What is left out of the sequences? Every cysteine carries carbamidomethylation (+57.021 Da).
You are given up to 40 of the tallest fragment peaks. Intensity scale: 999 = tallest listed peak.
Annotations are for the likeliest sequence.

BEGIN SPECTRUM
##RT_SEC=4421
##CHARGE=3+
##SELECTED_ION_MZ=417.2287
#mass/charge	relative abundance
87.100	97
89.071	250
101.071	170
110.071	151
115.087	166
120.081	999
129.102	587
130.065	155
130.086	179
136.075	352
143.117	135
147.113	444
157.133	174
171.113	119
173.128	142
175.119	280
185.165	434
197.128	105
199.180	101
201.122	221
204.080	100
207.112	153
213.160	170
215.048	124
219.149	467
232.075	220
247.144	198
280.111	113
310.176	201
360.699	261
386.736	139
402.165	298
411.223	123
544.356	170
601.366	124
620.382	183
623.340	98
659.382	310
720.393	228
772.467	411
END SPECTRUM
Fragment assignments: 147.113 is y(1) +K, 544.356 is y(5), 659.382 is y(6) +D, 772.467 is y(7) +L, 386.736 is y(7)^2+, 232.075 is b(2) +AC, 129.102 is y(1)-18, 130.086 is y(1)-17, 204.080 is a(2), 411.223 is prec-18^3+, 120.081 is immonium F
Proposed sequence: ACFVLDAIRGK, probability 0.99
Modifications: only the fixed ones | Backbone bonds with an ion: 5 of 10 | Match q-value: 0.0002 | Precursor neutral mass: 1248.664 Da

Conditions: The proteins had been digested by trypsin.